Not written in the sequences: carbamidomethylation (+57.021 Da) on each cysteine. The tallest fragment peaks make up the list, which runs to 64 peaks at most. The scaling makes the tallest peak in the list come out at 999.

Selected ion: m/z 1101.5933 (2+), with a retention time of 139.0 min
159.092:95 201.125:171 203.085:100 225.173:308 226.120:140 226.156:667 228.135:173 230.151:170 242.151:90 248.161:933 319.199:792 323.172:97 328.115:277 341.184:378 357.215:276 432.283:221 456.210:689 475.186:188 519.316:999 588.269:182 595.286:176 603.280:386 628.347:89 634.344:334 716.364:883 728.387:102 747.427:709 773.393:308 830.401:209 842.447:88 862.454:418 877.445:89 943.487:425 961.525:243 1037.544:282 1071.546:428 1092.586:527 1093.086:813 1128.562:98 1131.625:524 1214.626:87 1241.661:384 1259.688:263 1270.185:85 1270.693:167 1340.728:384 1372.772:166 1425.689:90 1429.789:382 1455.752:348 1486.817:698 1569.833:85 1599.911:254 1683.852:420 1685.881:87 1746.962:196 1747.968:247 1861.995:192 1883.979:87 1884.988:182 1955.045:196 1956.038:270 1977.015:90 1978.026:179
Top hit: KPDDFLGGLQGLVDLDSLATK
Confidence: very high
PTMs: none
Calculated mass: 2201.1580 Da
Backbone bonds with an ion: 19 of 20
From protein: Uncharacterized protein (NEMVEDRAFT_v1g235477, A7SH58)
Residues: 135-155
Taxon: Nematostella vectensis
Neutral mass: 2201.172 Da
Stretches of unproven order: T20-K21
Ions assigned:
248.161 → y2
319.199 → y3
432.283 → y4
519.316 → y5
634.344 → y6
747.427 → y7
862.454 → y8
961.525 → y9
1131.625 → y11
1259.688 → y12
1372.772 → y13
1429.789 → y14
1486.817 → y15
1599.911 → y16
1746.962 → y17
1861.995 → y18
1977.015 → y19
1037.544 → y20^2
226.156 → b2
341.184 → b3
456.210 → b4
603.280 → b5
716.364 → b6
773.393 → b7
830.401 → b8
943.487 → b9
1071.546 → b10
1128.562 → b11
1241.661 → b12
1340.728 → b13
1455.752 → b14
728.387 → b14^2
1683.852 → b16
842.447 → b16^2
1883.979 → b18
230.151 → y2-18
323.172 → b3-18
877.445 → b17-17^2
1092.586 → p-18^2
1093.086 → p-17^2
201.125 → internal-SL
228.135 → internal-LGG
242.151 → internal-LQ
328.115 → internal-PDD
475.186 → internal-PDDF
588.269 → internal-PDDFL
1747.968 → y17+i
1884.988 → b18+i
1978.026 → y19+i

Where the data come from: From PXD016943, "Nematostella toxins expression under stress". The origin of the sample is Nematostella vectensis. The sample: material: whole polyps (3 females pooled); strain: North Carolina population; treatment: control (20 °C, normal conditions). The proteins had been digested by trypsin. Recorded with HCD fragmentation (instrument: Q Exactive).